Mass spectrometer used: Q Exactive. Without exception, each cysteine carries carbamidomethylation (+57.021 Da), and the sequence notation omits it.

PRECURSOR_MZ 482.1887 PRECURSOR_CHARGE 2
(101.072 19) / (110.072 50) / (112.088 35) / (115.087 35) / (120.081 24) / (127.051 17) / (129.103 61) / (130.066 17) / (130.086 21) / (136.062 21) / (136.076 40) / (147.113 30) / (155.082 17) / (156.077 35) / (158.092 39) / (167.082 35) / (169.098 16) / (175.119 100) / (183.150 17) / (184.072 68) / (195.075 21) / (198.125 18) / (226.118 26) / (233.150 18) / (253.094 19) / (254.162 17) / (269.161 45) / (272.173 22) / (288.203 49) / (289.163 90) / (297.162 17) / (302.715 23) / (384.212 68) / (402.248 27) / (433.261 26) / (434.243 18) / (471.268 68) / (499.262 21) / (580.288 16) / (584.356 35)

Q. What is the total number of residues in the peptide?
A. The peptide is 9 residues long.

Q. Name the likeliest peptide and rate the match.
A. GS(+79.97)GLS(+79.97)LGGR
Estimated confidence: 0.99

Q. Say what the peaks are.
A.
112.088 → imm. R-NH3
127.051 → b2-H3PO4
158.092 → y1-NH3
175.119 → y1
184.072 → b3-H3PO4
289.163 → y3
297.162 → b4-H3PO4
402.248 → y4
471.268 → y5-H3PO4
584.356 → y6-H3PO4

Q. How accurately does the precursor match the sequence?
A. Compared with the calculated m/z (482.1885), the error amounts to +0.5 ppm.